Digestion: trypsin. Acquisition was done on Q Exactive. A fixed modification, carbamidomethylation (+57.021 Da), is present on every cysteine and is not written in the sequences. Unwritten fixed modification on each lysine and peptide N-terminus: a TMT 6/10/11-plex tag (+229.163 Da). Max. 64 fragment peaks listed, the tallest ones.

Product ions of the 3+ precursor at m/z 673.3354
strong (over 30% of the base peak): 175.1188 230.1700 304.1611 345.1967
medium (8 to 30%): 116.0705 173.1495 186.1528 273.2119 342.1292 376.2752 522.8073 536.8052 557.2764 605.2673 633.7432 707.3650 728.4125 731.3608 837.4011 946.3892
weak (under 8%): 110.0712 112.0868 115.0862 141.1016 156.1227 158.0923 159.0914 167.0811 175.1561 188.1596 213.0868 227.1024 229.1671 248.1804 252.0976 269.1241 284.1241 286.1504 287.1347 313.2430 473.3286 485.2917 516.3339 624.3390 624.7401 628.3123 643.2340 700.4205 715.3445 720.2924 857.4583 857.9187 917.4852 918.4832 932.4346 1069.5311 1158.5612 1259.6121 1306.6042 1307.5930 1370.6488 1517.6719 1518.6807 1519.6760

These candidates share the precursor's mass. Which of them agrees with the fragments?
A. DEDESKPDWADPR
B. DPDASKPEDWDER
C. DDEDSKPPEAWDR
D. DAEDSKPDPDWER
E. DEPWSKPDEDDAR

The answer is B.

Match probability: 99%
Fragment matches: 112.0868 imm. R-NH3 | 158.0923 y1-NH3 | 159.0914 imm. W | 175.1188 y1 | 213.0868 internal-PD | 227.1024 internal-PE | 230.1700 tag ion | 284.1241 internal-PDA | 286.1504 y2-H2O | 287.1347 y2-NH3 | 304.1611 y2 | 342.1292 internal-PED | 345.1967 b1 | 516.3339 internal-ASK | 536.8052 b6++ | 557.2764 b3 | 605.2673 y4 | 628.3123 b4 | 643.2340 internal-PEDWD | 707.3650 b9++ | 715.3445 b5 | 720.2924 y5 | 728.4125 internal-PDASK | 731.3608 y10++ | 837.4011 y12++ | 857.9187 b11++ | 946.3892 y7